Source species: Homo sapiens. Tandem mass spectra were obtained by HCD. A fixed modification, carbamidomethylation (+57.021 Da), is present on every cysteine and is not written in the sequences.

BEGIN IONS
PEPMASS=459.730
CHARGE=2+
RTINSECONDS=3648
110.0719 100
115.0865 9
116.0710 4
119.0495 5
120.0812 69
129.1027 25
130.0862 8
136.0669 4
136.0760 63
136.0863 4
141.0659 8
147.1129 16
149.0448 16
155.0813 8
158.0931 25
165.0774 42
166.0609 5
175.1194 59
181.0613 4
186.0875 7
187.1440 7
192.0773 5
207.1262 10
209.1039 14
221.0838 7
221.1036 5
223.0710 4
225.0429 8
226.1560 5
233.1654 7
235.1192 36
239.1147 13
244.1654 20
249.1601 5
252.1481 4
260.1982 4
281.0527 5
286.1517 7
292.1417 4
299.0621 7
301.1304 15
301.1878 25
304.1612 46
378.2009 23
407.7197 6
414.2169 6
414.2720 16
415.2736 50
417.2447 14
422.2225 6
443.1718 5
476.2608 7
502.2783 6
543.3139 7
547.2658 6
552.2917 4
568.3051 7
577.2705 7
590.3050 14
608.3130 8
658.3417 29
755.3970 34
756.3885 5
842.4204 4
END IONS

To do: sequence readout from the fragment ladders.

Precursor m/z = 459.730, charge = 2+, neutral mass = 917.445 Da.

y series, reading in from the C-terminus, initial value water plus a proton (19.018):
y1 147.1129: +128.0951 = K
y2 244.1654: +97.0525 = P
y3 301.1878: +57.0224 = G
y4 414.2720: +113.0842 = L/I
y5 543.3139: +129.0419 = E
y6 658.3417: +115.0278 = D
y7 755.3970: +97.0553 = P
Mass difference, last y ion to MH+: 163.06 = Y

The sequence assigned to this spectrum is YPDEIGPK, and its computed mass is 917.449 Da. These steps cannot tell L from I.

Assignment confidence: 90%
Fragment ions: y1 +K = 147.1129; y2 +P = 244.1654; y3 +G = 301.1878; y4 +I = 414.2720; y5 +E = 543.3139; y6 +D = 658.3417; y7 +P = 755.3970; y7^2 = 378.2009; y1-18 = 129.1027; y1-17 = 130.0862; y2-18 = 226.1560; imm(Y) = 136.0760